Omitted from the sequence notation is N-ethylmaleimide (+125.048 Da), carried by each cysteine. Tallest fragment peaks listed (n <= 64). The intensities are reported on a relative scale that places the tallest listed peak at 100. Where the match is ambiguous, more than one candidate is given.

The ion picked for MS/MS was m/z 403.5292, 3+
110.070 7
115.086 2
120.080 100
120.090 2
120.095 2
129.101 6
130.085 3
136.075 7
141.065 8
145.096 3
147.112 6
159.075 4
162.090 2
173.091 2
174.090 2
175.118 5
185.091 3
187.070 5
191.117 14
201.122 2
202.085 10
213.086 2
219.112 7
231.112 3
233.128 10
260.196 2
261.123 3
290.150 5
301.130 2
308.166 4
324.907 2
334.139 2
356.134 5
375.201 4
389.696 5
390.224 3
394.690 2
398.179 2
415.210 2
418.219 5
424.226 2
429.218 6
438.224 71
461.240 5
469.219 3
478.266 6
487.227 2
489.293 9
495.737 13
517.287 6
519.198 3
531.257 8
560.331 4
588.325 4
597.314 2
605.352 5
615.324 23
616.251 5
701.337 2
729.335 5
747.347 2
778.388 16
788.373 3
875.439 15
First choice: FADPYHW(diox)LK - high, 90%
Mods: dioxidation on W7 | Theoretical neutral mass: 1207.5662 Da | Intensity explained: 78% | Bond coverage: 8 of 8
Fragment assignments: 147.112 = y1, 260.196 = y2, 478.266 = y3, 615.324 = y4, 308.166 = y4(2+), 778.388 = y5, 389.696 = y5(2+), 875.439 = y6, 438.224 = y6(2+), 495.737 = y7(2+), 531.257 = y8(2+), 219.112 = b2, 334.139 = b3, 129.101 = y1-H2O, 130.085 = y1-NH3, 461.240 = y3-NH3, 597.314 = y4-H2O, 487.227 = y7-NH3(2+), 191.117 = a2, 159.075 = int(AD-CO), 185.091 = int(DP-CO), 187.070 = int(AD), 213.086 = int(DP), 233.128 = int(PY-CO), 261.123 = int(PY), 301.130 = int(YH), 356.134 = int(HW(diox)), 398.179 = int(PYH), 469.219 = int(HW(diox)L), 519.198 = int(YHW(diox)), 616.251 = int(PYHW(diox)), 729.335 = int(PYHW(diox)L), 110.070 = imm. H, 120.080 = imm. F, 136.075 = imm. Y

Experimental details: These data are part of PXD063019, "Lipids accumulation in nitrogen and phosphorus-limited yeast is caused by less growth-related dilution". Species listed for the study: Yarrowia lipolytica and Rhodotorula toruloides. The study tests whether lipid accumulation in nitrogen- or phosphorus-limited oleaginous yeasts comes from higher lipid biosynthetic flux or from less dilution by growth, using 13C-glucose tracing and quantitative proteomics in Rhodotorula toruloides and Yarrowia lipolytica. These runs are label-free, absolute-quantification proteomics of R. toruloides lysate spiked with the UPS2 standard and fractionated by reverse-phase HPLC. Experimental condition: strain: IFO0880; material: cells; method: label-free data-dependent acquisition, Orbitrap Fusion Lumos. Digested with trypsin. These are HCD spectra.